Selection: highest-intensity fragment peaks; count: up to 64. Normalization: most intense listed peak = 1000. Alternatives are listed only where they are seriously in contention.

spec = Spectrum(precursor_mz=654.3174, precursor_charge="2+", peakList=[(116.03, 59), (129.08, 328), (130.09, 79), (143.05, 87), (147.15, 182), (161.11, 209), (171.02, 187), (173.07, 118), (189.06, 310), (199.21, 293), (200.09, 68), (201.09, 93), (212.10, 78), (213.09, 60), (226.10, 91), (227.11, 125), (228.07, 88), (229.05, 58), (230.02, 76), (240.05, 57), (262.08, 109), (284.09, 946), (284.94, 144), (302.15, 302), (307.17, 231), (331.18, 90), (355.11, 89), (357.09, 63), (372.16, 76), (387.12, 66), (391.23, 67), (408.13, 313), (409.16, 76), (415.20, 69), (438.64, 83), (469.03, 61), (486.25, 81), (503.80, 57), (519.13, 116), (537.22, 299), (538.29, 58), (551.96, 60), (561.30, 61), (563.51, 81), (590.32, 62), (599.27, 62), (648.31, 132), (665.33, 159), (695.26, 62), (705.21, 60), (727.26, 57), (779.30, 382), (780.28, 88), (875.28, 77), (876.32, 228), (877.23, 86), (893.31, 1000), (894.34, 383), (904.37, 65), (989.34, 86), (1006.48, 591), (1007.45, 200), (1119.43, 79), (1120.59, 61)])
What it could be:
  TSLINNQETC[+57.0215]K	99%
Molecular formula: C52H90N16O21S; Monoisotopic mass: 1306.6187 Da; Share of listed intensity explained: 72%; Cleavages seen: 9 of 10; Order not shown by the fragments: T1-S2
Assigned peaks: 129.08 y1-18, 147.15 y1, 161.11 a2, 171.02 b2-18, 189.06 b2, 284.09 b3-18, 302.15 b3, 307.17 y2, 391.23 y3-17, 408.13 y3, 409.16 y3 isotope, 415.20 b4, 503.80 y8^2+, 519.13 y4-18, 537.22 y4, 538.29 y4 isotope, 648.31 y5-17, 665.33 y5, 779.30 y6, 780.28 y6 isotope, 875.28 y7-18, 876.32 y7-17, 877.23 y7-17 isotope, 893.31 y7, 894.34 y7 isotope, 989.34 y8-17, 1006.48 y8, 1007.45 y8 isotope, 1119.43 y9, 1120.59 y9 isotope

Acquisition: The biological material was derived from Plasmodium berghei anka. Low-resolution MS/MS; allow 0.5 m/z on fragment masses.